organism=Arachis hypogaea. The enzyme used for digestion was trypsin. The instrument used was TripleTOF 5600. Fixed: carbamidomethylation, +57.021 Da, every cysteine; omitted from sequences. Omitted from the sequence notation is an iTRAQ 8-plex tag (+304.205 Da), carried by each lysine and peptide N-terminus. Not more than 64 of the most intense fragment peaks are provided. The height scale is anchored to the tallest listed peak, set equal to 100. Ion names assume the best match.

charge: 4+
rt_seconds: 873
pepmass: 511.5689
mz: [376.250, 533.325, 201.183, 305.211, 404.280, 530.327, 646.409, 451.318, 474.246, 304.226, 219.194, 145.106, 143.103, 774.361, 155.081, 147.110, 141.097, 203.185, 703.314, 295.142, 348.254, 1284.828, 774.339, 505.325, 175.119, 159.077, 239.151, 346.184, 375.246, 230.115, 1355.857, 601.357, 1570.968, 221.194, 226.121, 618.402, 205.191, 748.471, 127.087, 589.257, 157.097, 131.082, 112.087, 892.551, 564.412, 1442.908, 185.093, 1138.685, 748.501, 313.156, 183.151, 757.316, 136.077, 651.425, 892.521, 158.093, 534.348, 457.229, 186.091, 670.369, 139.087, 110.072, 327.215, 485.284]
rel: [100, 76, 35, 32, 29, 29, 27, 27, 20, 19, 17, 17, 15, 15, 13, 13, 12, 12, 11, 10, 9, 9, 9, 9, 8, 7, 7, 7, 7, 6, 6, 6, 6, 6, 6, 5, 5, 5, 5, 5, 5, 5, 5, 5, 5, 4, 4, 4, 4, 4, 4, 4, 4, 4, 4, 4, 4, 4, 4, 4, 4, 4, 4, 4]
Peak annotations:
y1 451.318
y2 564.412
y3 651.425
y4 748.501
y9 1284.828
y10 1355.857
y11 1442.908
y12+++ 505.325
y13 1570.968
b1 376.250
b3 530.327
b4 601.357
y12-H2O++ 748.471
b5-H2O 670.369
a1 348.254
PGA internal 226.121
ASA internal 230.115
AVR internal 327.215
imm(R-NH3) 112.087
tag ion 305.211
Leading candidate: APGASAAVRPLPSLK
P(correct): 99%
PTMs: only the fixed ones | Elemental formula: C78[13C]14H159N25[15N]2O24 | Precursor mass error: +0.2 ppm | Backbone bonds with an ion: 10 of 14 | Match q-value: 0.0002 | Observed mass: 2042.246 Da | Order not fixed by the main ion series: A7-L11
Apparently also in the isolation window: VEIIANDQGNR, charge 3, m/z 511.61; its peaks: y1 175.119, y3 346.184, y4 474.246, b2 533.325, b3 646.409, y6 703.314